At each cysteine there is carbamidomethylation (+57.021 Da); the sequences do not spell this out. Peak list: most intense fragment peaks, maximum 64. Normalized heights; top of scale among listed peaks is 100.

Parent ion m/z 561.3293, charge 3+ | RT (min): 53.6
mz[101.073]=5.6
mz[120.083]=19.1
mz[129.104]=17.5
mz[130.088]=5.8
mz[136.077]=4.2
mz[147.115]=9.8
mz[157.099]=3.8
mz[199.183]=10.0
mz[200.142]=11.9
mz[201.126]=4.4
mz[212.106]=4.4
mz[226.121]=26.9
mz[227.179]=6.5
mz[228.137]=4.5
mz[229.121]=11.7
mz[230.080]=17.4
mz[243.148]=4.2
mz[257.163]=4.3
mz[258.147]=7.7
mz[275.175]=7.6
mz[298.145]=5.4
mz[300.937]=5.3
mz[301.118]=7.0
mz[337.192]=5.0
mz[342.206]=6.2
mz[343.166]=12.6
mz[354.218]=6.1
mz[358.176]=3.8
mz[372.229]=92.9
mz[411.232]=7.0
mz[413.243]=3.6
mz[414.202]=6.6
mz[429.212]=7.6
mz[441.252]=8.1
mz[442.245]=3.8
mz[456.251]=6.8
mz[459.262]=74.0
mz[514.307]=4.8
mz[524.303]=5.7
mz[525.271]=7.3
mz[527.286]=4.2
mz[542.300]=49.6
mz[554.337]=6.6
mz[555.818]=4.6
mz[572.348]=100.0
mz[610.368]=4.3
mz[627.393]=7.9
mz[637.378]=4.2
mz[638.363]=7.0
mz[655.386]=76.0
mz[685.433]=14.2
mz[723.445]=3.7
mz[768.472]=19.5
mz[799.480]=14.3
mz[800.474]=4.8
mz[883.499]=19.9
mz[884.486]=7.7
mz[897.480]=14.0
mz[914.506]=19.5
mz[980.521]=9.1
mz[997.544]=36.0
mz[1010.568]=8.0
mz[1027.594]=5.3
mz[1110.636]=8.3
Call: KNDALLLDNIISPQK (high, 99%)
Mods: none
Chemical formula: C74H128N20O24
Calculated monoisotopic mass: 1680.9410 Da
Precursor mass error: +14.9 ppm
Matched intensity: 90%
Cleavages seen: 13 of 14
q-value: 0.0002
Protein: PepSY domain-containing protein (RAK27_13090, A0AAW9JVG5)
Protein's organism: Carnobacterium maltaromaticum
Measured neutral mass: 1680.966 Da
Order not fixed by the main ion series: K1-N2
Marked peaks:
mz[101.073]=5.6 <Imm-Q>
mz[120.083]=19.1 <unassigned>
mz[129.104]=17.5 <y1-H2O>
mz[130.088]=5.8 <y1-NH3>
mz[136.077]=4.2 <unassigned>
mz[147.115]=9.8 <y1>
mz[157.099]=3.8 <unassigned>
mz[199.183]=10.0 <int. LL-CO>
mz[200.142]=11.9 <int. NI-CO>
mz[201.126]=4.4 <int. IS>
mz[212.106]=4.4 <unassigned>
mz[226.121]=26.9 <b2-NH3>
mz[227.179]=6.5 <int. LL>
mz[228.137]=4.5 <int. NI>
mz[229.121]=11.7 <int. LD>
mz[230.080]=17.4 <int. ND>
mz[243.148]=4.2 <b2>
mz[257.163]=4.3 <y2-H2O>
mz[258.147]=7.7 <y2-NH3>
mz[275.175]=7.6 <y2>
mz[298.145]=5.4 <unassigned>
mz[300.937]=5.3 <unassigned>
mz[301.118]=7.0 <int. NDA>
mz[337.192]=5.0 <unassigned>
mz[342.206]=6.2 <int. LLD>
mz[343.166]=12.6 <int. LDN>
mz[354.218]=6.1 <y3-H2O>
mz[358.176]=3.8 <b3>
mz[372.229]=92.9 <y3>
mz[411.232]=7.0 <unassigned>
mz[413.243]=3.6 <int. DALL>
mz[414.202]=6.6 <int. NDAL>
mz[429.212]=7.6 <b4>
mz[441.252]=8.1 <y4-H2O>
mz[442.245]=3.8 <unassigned>
mz[456.251]=6.8 <int. LLDN>
mz[459.262]=74.0 <y4>
mz[514.307]=4.8 <a5>
mz[524.303]=5.7 <unassigned>
mz[525.271]=7.3 <b5-NH3>
mz[527.286]=4.2 <unassigned>
mz[542.300]=49.6 <b5>
mz[554.337]=6.6 <y5-H2O>
mz[555.818]=4.6 <b10++>
mz[572.348]=100.0 <y5>
mz[610.368]=4.3 <unassigned>
mz[627.393]=7.9 <a6>
mz[637.378]=4.2 <b6-H2O>
mz[638.363]=7.0 <b6-NH3>
mz[655.386]=76.0 <b6>
mz[685.433]=14.2 <y6>
mz[723.445]=3.7 <unassigned>
mz[768.472]=19.5 <b7>
mz[799.480]=14.3 <y7>
mz[800.474]=4.8 <unassigned>
mz[883.499]=19.9 <b8>
mz[884.486]=7.7 <unassigned>
mz[897.480]=14.0 <y8-NH3>
mz[914.506]=19.5 <y8>
mz[980.521]=9.1 <b9-NH3>
mz[997.544]=36.0 <b9>
mz[1010.568]=8.0 <y9-NH3>
mz[1027.594]=5.3 <y9>
mz[1110.636]=8.3 <b10>

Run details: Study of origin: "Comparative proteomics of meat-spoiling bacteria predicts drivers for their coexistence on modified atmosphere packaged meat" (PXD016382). Experimental condition: material: bacterial cells; medium: meat simulation medium; time: exponential growth phase. Peptides were generated by digestion with trypsin. Recorded with HCD fragmentation (instrument: Q Exactive HF-X).